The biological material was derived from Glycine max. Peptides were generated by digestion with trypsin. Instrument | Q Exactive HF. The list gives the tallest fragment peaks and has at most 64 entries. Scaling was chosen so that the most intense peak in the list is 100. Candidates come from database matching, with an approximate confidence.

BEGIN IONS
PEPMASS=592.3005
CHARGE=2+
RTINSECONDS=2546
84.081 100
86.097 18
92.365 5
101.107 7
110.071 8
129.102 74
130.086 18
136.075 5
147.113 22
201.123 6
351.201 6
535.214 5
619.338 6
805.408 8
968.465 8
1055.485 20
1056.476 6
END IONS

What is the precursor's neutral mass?
1182.586 Da; that is (m/z − 1.00728) times 2.

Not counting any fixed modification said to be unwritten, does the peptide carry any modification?
Modifications to report: none.

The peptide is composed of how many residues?
It contains 11 residues.

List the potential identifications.
KSYADNASSLK
ID confidence: 99%

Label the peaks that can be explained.
147.113 y1+
619.338 y6+
805.408 y8+
968.465 y9+
1055.485 y10+
129.102 y1-H2O+
130.086 y1-NH3+
101.107 a1+
351.201 a3+
84.081 immonium K-NH3
86.097 immonium L/I
136.075 immonium Y

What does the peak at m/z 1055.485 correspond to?
Assignment for m/z 1055.485: y10+, i.e. the last 10 residues (SYADNASSLK), charge 1+.

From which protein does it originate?
Membrane-associated 30 kDa protein, chloroplastic (LOC100781742, A0A0R0H2I0), residues 159 to 169; it is shared, with other genes numbering 3.

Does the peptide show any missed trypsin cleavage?
The enzyme failed to cut after K1, giving a count of 1.